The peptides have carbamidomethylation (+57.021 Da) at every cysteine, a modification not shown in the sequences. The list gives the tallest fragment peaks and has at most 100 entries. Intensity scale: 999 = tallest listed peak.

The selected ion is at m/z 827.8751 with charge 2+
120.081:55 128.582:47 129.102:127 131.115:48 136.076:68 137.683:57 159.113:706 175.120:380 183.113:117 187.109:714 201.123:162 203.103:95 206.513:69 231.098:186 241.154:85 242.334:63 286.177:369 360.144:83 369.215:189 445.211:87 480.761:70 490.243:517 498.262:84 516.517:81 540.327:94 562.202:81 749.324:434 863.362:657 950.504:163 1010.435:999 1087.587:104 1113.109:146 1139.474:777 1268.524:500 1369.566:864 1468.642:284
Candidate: SVVTEEFNGSDWER
How sure: 99%
Monoisotopic mass: 1653.7271 Da; Mass error: +5.2 ppm; Intensity explained: 85%; Protein: Centromere protein V (Cenpv, Q9CXS4); Protein's organism: Mus musculus; Observed mass: 1653.736 Da
Assignments: imm F = 120.081 | a2 = 159.113 | y1 = 175.120 | int VT-18 = 183.113 | b2 = 187.109 | int VT = 201.123 | int TE-28 = 203.103 | int TE = 231.098 | b3 = 286.177 | int TEE = 360.144 | b4-18 = 369.215 | y3 = 490.243 | b5-18 = 498.262 | y6 = 749.324 | y7 = 863.362 | y8 = 1010.435 | y9 = 1139.474 | y10 = 1268.524 | y11 = 1369.566 | y12 = 1468.642

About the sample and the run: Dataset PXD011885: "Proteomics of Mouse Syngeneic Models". The sample derives from Mus musculus. The sample: strain: EL4; tumor type: T cell lymphoma; extract: membrane-enriched fraction. Digestion: trypsin. Measured on Q Exactive (HCD).